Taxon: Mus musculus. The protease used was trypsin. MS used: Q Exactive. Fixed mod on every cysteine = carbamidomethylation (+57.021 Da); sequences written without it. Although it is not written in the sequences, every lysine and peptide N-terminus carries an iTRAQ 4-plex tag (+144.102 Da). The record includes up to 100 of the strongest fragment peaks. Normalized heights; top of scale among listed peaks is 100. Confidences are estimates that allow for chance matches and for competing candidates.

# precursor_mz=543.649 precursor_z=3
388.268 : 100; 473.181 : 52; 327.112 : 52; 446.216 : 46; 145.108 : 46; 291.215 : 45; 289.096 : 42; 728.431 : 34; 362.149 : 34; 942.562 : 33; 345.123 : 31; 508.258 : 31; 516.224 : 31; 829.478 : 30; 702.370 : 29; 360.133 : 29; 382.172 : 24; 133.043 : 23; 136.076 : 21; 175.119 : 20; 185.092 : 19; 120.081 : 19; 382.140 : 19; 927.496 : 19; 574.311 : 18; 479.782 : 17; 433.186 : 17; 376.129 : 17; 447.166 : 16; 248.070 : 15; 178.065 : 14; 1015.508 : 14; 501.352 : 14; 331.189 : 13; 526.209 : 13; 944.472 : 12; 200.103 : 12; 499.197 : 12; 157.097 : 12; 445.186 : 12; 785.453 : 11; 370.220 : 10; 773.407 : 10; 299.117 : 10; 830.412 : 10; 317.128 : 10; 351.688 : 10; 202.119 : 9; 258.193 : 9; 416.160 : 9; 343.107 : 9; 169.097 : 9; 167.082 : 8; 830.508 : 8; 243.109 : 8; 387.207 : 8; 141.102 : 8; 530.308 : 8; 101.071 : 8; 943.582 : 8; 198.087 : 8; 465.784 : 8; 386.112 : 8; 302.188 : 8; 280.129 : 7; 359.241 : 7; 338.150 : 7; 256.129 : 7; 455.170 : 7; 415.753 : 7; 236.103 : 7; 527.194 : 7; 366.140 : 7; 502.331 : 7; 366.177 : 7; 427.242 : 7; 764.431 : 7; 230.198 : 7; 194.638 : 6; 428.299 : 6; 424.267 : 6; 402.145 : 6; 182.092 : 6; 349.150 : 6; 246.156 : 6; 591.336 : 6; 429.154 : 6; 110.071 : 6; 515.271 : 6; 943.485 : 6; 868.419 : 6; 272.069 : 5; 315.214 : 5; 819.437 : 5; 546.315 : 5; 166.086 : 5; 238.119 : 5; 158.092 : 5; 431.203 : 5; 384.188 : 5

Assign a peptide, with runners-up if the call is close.
PQGFQAGNALLPK (high)

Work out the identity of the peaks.
mz,ion
101.071,imm Q
120.081,imm F
145.108,tag ion
194.638,y(2)^2
291.215,y(1)
370.220,b(2)
388.268,y(2)
427.242,b(3)
501.352,y(3)
546.315,a(4)
574.311,b(4)
702.370,b(5)
773.407,b(6)
944.472,b(8)
1015.508,b(9)

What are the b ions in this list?
b2, b3, b4, b5, b6, b8 and b9.